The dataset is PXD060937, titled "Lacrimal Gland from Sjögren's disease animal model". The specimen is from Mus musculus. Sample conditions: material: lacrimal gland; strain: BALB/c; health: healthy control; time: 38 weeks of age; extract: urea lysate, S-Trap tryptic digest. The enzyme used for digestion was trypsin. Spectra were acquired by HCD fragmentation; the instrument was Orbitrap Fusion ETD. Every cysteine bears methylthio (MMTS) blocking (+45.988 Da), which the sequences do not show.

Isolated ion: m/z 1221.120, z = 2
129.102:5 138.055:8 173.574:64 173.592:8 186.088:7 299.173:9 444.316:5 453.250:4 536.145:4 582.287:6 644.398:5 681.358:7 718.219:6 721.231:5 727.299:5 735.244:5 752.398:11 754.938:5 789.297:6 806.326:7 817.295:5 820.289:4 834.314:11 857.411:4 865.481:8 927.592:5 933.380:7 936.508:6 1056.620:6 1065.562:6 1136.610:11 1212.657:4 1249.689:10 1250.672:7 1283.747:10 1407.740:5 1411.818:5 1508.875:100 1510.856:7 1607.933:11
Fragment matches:
129.102 y1-H2O
186.088 b2
299.173 b3
444.316 y4
644.398 y6
718.219 b7-NH3
735.244 b7
754.938 y16++
817.295 b8-NH3
834.314 b8
927.592 y9
933.380 b9
1056.620 y10
1283.747 y13
1411.818 y15
1508.875 y16
1607.933 y17
Best match: NAIDDGCVVPGAGAVEVALAEALIK
Conf.: 0.90
Modified residues: only the fixed ones
Chemical formula: C105H177N27O35S2
Backbone bonds with an ion: 11 of 24
Residues whose order the peaks leave open: N1-A2, D4-C7, G11-A12, G13-V15, V17-L19, A20-E21, A22-K25